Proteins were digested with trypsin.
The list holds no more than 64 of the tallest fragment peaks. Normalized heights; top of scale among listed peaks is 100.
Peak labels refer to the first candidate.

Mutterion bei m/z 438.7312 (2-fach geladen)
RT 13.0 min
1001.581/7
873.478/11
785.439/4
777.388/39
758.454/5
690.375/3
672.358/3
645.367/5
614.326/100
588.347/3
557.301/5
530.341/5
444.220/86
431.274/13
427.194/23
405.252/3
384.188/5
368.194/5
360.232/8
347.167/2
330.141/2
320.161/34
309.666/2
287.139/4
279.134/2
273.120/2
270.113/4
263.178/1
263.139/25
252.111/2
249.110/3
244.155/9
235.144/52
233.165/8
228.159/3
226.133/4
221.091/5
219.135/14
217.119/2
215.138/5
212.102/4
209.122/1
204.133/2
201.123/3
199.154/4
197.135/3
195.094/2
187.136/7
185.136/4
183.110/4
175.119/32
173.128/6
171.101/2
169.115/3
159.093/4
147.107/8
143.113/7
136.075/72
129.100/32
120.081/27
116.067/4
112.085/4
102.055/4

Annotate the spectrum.
175.119 is y1 +R | 347.167 is y3 +GD | 444.220 is y4 +P | 557.301 is y5 +I | 614.326 is y6 +G | 777.388 is y7 +Y | 263.139 is b2 +VY | 320.161 is b3 +G | 273.120 is y2-NH3 | 330.141 is y3-NH3 | 427.194 is y4-NH3 | 235.144 is a2 | 221.091 is int YG | 136.075 is imm. Y

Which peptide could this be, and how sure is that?
VYGIPGDR, probability 99%
Probably mixed in: LTVKDLDVAGKR, 3+, precursor 438.93. Ions: 215.138 is b2 | 360.232 is y3 | 431.274 is y4 | 530.341 is y5 | 645.367 is y6 | 758.454 is y7 | 785.439 is b7 | 873.478 is y8